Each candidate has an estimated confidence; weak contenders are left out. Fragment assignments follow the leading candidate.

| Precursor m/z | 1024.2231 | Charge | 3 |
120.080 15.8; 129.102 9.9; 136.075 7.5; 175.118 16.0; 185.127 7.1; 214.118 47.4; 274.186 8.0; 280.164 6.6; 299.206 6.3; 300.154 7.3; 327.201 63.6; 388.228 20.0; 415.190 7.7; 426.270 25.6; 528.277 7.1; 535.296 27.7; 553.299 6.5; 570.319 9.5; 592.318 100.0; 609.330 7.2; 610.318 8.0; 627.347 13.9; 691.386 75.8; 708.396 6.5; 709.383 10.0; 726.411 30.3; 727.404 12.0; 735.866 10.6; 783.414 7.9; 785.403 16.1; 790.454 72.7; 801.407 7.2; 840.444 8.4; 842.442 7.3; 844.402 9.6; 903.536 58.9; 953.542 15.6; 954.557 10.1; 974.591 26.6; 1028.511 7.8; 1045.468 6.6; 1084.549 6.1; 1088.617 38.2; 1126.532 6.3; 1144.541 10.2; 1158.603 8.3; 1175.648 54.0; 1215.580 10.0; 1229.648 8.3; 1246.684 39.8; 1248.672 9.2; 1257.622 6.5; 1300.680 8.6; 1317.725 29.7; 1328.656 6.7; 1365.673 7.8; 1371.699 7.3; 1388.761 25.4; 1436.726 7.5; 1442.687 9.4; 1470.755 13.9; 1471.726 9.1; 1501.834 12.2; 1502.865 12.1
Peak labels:
* 120.080 = imm F
* 175.118 = y1
* 185.127 = int. LA
* 214.118 = b2
* 274.186 = y2
* 299.206 = a3
* 327.201 = b3
* 388.228 = y3
* 426.270 = b4
* 535.296 = y4
* 553.299 = b6-NH3
* 570.319 = b6
* 592.318 = y5
* 609.330 = b7-H2O
* 610.318 = b7-NH3
* 627.347 = b7
* 691.386 = y6
* 708.396 = b8-H2O
* 709.383 = b8-NH3
* 726.411 = b8
* 790.454 = y7
* 903.536 = y8
* 953.542 = b11
* 1088.617 = y10
* 1175.648 = y11
* 1229.648 = y12-NH3
* 1246.684 = y12
* 1317.725 = y13
* 1388.761 = y14
* 1501.834 = y15
First choice: VNIVGSGVGGITETDAVLAAASNAIVVGFNVR [confident, 99%]
Chemical formula: C134H224N38O44
Intensity explained: 73%
Bond coverage: 21 of 31
Protein match: Translation initiation factor IF-2 (infB, Q9KU80)
Organism: Vibrio cholerae
Order taken from the database: V1-N2, G5-S6, G9-I11, T12-V17, N23-A24

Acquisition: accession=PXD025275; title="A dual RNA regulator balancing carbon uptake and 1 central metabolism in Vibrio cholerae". The sample was sourced from Vibrio cholerae O1 biovar El Tor str. N16961. The sample: material: cell lysate immunoprecipitate; genotype: wild type with SPA-tagged vcdP over-expression plasmid; treatment: anti-FLAG pull-down; medium: LB; time: mid-log phase. Digested with trypsin. Setup: Q Exactive Plus, HCD.